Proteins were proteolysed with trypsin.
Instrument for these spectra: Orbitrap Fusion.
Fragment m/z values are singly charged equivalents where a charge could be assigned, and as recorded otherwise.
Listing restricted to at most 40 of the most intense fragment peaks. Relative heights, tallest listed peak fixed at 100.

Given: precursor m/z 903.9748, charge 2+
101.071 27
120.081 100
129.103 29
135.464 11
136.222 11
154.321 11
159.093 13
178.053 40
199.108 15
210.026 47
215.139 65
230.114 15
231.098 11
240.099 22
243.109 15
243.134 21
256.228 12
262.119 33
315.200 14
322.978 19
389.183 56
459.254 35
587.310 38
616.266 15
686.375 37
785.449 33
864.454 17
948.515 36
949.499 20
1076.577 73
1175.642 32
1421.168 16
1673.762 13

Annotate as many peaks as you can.
315.200 [y3 +PAK] | 459.254 [y5 +SG] | 587.310 [y6 +Q] | 686.375 [y7 +V] | 785.449 [y8 +V] | 948.515 [y9 +Y] | 1076.577 [y10 +Q] | 1175.642 [y11 +V] | 243.134 [b2 +EI] | 129.103 [y1-H2O] | 215.139 [a2] | 243.109 [NQ internal] | 262.119 [FN internal] | 101.071 [immonium Q] | 120.081 [immonium F]

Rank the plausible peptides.
EIFNQVQYVVQSGPAK (confidence 99%)

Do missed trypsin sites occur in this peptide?
The peptide contains none.

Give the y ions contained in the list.
y3, y5, y6, y7, y8, y9, y10 and y11.

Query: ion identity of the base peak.
m/z 120.081 is due to immonium F, that is, the immonium ion of phenylalanine.